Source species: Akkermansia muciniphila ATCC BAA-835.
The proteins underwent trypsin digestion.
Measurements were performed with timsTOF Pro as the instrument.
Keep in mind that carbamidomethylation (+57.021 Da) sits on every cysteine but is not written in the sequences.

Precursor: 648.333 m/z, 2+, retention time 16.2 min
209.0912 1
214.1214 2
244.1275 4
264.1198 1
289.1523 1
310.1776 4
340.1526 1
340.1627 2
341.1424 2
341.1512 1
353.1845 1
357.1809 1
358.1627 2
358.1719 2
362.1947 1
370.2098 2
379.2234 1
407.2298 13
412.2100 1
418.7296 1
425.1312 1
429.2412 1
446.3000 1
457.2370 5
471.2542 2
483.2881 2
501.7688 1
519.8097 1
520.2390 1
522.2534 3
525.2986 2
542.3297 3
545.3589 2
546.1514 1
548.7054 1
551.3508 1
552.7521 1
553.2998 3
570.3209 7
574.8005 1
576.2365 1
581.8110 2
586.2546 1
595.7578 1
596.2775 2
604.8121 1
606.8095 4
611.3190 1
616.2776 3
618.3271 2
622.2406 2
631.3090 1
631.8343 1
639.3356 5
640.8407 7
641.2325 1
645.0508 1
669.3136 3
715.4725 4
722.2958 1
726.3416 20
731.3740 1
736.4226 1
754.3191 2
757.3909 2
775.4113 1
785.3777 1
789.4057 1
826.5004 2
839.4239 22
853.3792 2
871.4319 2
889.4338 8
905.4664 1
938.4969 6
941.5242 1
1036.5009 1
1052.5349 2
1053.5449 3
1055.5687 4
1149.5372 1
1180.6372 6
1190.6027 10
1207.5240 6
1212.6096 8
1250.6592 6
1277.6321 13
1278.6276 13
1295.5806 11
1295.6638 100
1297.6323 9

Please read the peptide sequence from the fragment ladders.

The uncharged mass of the precursor at m/z 648.333 (2+) is 1294.651 Da.

y series, read from the C-terminus, beginning at water plus a proton (19.018):
y2 310.1776: +291.1598 = perhaps K + Y (order unknown)
y3 407.2298: +97.0522 = P
y4 522.2534: +115.0236 = D
y5 669.3136: +147.0602 = F
y6 726.3416: +57.0280 = G
y7 839.4239: +113.0823 = L/I
y8 938.4969: +99.0730 = V
y9 1052.5349: +114.0380 = N
y10 1180.6372: +128.1023 = K
From the last y ion to the intact peptide (MH+): 115.02 = D

b ions read from the N-terminal end; the starting point is a proton (1.007):
b2 244.1275: +243.1202 = perhaps D + K, or G + W, or R + S (order unknown)
b3 358.1719: +114.0444 = N
b4 457.2370: +99.0651 = V
b5 570.3209: +113.0839 = L/I
b(n) 889.4338: +319.1129 = an unread stretch
b(n) 1149.5372: +260.1034 = perhaps L/I + M(+15.99), or P + Y (order unknown)
From the end of the b ladder to the whole peptide (MH+, less water): 128.11 = K

From b 1149.5372, y 310.1776 and the neutral mass: 163.05 = Y

We match the spectrum to DKNVLGFDPYK, calculated mass 1294.656 Da. These steps cannot tell L from I.

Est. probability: 99%
Annotated peaks:
244.1275  b2
310.1776  y2
340.1627  b3-H2O
341.1424  b3-NH3
358.1719  b3
407.2298  y3
429.2412  a4
457.2370  b4
522.2534  y4
542.3297  a5
553.2998  b5-NH3
570.3209  b5
581.8110  y10-H2O 2+
639.3356  prec-H2O 2+
669.3136  y5
726.3416  y6
757.3909  b7-NH3
839.4239  y7
871.4319  b8-H2O
889.4338  b8
938.4969  y8
1052.5349  y9
1149.5372  b10
1180.6372  y10
1295.6638  prec